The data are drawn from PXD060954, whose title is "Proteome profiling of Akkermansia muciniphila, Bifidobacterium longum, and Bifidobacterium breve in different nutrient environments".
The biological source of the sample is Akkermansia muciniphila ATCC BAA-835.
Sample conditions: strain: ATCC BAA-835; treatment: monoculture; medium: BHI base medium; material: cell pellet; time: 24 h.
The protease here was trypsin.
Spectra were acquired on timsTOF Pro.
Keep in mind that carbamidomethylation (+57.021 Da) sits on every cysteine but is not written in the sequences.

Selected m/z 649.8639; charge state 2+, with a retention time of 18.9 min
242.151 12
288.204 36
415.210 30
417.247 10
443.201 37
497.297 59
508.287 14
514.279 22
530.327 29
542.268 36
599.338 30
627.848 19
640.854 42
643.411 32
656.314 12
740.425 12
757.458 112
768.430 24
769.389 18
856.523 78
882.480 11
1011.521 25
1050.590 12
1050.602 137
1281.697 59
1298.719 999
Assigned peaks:
288.204	y2
415.210	a4
417.247	y3
443.201	b4
497.297	y8(2+)
514.279	a5
530.327	y4
542.268	b5
599.338	y10(2+)
640.854	p-18(2+)
643.411	y5
656.314	b6
740.425	y6-17
757.458	y6
769.389	b7
856.523	y7
882.480	b8
1011.521	b9
1050.602	y9
1298.719	p
Ranked matches:
1. TFGHVNLLELR (0.99)
PTMs: none; Formula: C59H95N17O16; Measured neutral mass: 1297.713 Da